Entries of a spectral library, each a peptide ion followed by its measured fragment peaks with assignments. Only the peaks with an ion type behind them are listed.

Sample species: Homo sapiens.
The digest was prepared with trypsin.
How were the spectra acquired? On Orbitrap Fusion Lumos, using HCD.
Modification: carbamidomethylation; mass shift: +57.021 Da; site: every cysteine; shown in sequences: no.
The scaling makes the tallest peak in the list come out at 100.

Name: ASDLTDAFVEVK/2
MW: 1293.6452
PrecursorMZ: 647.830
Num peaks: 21
120.081 57 Imm-F
129.102 34 y1-18
130.087 20 y1-17
131.082 38 a2
141.066 19 b2-18
147.113 30 y1
159.077 21 b2
201.123 45 internal DL-28
229.117 18 internal DL
246.181 31 y2
256.093 85 b3-18
274.104 89 b3
288.120 19 internal TDA
357.215 28 y3-18
375.225 32 y3
474.294 26 y4
621.361 22 y5
692.397 38 y6
807.426 63 y7
908.473 100 y8
1021.560 26 y9
Certainty: firm

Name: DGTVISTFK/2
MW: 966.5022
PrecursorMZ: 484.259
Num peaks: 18
120.081 65 Imm-F
129.102 51 y1-18
130.086 31 y1-17
145.061 12 a2
147.112 76 y1
173.056 22 b2
173.128 30 internal TV-28
183.113 19 internal TV-18
185.164 18 internal VI-28
201.123 19 internal TV
213.159 13 internal VI
256.092 34 b3-18
274.103 33 b3
294.182 54 y2
395.230 19 y3
482.262 55 y4
595.346 100 y5
694.413 48 y6
Certainty: firm